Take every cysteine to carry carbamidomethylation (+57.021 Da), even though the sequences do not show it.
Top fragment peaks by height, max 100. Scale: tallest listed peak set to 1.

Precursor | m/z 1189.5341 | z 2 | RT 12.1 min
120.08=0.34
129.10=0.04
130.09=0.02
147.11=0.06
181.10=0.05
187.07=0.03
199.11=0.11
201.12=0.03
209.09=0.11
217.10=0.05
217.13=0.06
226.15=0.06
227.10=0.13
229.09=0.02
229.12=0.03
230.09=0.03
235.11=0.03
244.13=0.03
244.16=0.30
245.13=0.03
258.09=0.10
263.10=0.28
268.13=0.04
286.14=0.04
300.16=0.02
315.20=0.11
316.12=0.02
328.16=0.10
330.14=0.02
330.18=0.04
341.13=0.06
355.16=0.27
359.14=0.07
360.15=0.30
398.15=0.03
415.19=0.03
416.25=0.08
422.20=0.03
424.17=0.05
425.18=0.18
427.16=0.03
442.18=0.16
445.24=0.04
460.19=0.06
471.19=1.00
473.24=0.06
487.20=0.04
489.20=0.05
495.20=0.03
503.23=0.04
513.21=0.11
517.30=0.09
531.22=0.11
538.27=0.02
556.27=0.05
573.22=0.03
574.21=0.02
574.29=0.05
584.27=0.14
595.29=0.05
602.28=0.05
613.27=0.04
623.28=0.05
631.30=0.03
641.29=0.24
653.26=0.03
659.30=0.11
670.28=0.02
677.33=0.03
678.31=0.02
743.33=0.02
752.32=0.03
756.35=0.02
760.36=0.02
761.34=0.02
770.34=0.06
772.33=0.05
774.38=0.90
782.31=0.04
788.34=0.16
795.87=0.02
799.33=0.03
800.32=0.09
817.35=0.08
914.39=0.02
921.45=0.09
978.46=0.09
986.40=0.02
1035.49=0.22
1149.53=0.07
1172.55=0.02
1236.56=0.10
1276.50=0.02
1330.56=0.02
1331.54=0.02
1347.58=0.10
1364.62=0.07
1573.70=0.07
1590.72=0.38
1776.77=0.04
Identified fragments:
147.11  y1 +K
244.16  y2 +P
315.20  y3 +A
416.25  y4 +T
517.30  y5 +T
677.33  y6 +C
774.38  y7 +P
921.45  y8 +F
978.46  y9 +G
1035.49  y10 +G
1149.53  y11 +N
1236.56  y12 +S
1364.62  y13 +Q
1590.72  y15 +PE
795.87  y15++
1776.77  y17 +GE
227.10  b2 +EP
489.20  b4 +FD
602.28  b5 +L
659.30  b6 +G
788.34  b7 +E
129.10  y1-H2O
130.09  y1-NH3
226.15  y2-H2O
1347.58  y13-NH3
1573.70  y15-NH3
209.09  b2-H2O
471.19  b4-H2O
584.27  b5-H2O
641.29  b6-H2O
770.34  b7-H2O
199.11  a2
187.07  int GE
201.12  int DL-CO
217.13  int PF-CO
229.09  int NGG
229.12  int DL
230.09  int PC-CO
235.11  int FD-CO
245.13  int PF
258.09  int PC
263.10  int FD
286.14  int DLG
300.16  int LGE
330.14  int QSN
341.13  int PCT-H2O
355.16  int PEQ
359.14  int PCT
360.15  int PFD
460.19  int PCTT
473.24  int PFDL
531.22  int PCTTA
120.08  F immonium
Call: EPFDLGEPEQSNGGFPCTTAPK
Conf.: confident
Modified residues: only the fixed ones
Formula: C103H152N26O37S
Precursor error: +0.2 ppm
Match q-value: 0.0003
Measured neutral mass: 2377.054 Da

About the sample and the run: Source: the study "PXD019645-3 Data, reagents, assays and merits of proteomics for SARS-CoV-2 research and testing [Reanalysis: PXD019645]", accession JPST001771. Conditions of this sample: material: cells. Enzyme: trypsin. The instrument used was Orbitrap Fusion Lumos.